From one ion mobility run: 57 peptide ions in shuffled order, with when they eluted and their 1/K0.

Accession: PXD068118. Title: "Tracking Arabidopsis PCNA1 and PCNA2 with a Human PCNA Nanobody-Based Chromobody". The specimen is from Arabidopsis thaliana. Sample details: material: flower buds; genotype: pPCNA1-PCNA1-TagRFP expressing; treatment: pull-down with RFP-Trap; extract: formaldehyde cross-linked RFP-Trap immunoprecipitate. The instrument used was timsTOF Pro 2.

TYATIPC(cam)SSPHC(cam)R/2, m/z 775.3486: 16.4 min, 1/K0 1.096
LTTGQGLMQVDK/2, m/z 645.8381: 29.6 min, 1/K0 0.923
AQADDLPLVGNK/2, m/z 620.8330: 35.4 min, 1/K0 0.874
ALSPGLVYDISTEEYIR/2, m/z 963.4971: 67.5 min, 1/K0 1.178
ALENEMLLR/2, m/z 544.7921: 40.7 min, 1/K0 0.865
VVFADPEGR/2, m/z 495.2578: 24.0 min, 1/K0 0.822
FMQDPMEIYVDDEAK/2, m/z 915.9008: 58.3 min, 1/K0 1.097
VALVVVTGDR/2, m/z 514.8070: 36.3 min, 1/K0 0.826
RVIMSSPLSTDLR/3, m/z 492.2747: 40.2 min, 1/K0 0.775
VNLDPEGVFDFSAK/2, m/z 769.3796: 67.2 min, 1/K0 1.002
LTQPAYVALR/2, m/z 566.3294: 34.9 min, 1/K0 0.885
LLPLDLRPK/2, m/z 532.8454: 45.0 min, 1/K0 0.889
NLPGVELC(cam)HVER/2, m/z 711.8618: 33.3 min, 1/K0 0.992
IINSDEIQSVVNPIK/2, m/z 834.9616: 53.9 min, 1/K0 1.059
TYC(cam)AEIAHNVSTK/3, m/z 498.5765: 17.5 min, 1/K0 0.787
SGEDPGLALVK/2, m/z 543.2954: 34.3 min, 1/K0 0.853
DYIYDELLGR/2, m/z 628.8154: 63.0 min, 1/K0 0.929
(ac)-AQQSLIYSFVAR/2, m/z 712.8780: 72.3 min, 1/K0 1.046
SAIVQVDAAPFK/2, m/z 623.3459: 45.2 min, 1/K0 0.906
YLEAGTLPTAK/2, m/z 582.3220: 29.1 min, 1/K0 0.910
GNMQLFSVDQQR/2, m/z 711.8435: 41.4 min, 1/K0 0.980
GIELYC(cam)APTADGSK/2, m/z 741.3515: 33.7 min, 1/K0 0.983
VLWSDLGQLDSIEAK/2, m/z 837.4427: 67.9 min, 1/K0 1.077
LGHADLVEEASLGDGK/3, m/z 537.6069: 31.2 min, 1/K0 0.801
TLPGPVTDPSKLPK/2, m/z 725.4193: 33.5 min, 1/K0 1.084
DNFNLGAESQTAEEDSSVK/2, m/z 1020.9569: 32.4 min, 1/K0 1.138
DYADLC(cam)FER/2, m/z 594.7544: 37.7 min, 1/K0 0.903
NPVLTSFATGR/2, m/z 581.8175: 38.1 min, 1/K0 0.873
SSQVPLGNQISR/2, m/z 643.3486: 23.5 min, 1/K0 0.948
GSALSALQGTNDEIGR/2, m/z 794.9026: 38.2 min, 1/K0 1.029
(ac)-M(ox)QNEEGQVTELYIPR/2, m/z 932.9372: 52.5 min, 1/K0 1.127
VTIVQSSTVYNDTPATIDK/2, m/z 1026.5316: 40.8 min, 1/K0 1.177
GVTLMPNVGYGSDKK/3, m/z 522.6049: 36.1 min, 1/K0 0.802
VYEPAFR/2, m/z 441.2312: 23.8 min, 1/K0 0.773
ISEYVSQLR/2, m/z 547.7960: 26.0 min, 1/K0 0.859
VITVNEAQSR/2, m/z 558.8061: 15.4 min, 1/K0 0.864
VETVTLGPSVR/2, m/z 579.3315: 30.5 min, 1/K0 0.886
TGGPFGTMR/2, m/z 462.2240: 24.7 min, 1/K0 0.758
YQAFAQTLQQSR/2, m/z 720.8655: 29.1 min, 1/K0 0.984
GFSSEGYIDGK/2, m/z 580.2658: 23.0 min, 1/K0 0.868
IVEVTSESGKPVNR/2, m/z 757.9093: 14.6 min, 1/K0 1.037
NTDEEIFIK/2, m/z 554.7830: 33.5 min, 1/K0 0.850
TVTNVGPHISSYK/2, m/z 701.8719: 19.8 min, 1/K0 0.968
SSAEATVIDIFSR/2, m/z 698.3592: 65.9 min, 1/K0 0.963
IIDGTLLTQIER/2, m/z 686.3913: 58.7 min, 1/K0 0.978
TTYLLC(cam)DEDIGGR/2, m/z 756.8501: 41.5 min, 1/K0 0.994
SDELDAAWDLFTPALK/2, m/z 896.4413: 77.1 min, 1/K0 1.085
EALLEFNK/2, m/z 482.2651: 39.0 min, 1/K0 0.824
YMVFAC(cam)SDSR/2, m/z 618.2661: 30.7 min, 1/K0 0.916
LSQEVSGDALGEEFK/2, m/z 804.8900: 38.2 min, 1/K0 1.026
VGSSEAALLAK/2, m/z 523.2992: 24.4 min, 1/K0 0.853
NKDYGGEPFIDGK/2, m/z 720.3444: 23.4 min, 1/K0 0.972
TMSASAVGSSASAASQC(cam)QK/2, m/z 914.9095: 15.2 min, 1/K0 1.113
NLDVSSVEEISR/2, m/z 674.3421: 39.1 min, 1/K0 0.943
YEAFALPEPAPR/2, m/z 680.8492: 49.6 min, 1/K0 0.933
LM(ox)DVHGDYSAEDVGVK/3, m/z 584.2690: 22.1 min, 1/K0 0.811
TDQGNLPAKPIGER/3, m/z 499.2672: 16.2 min, 1/K0 0.769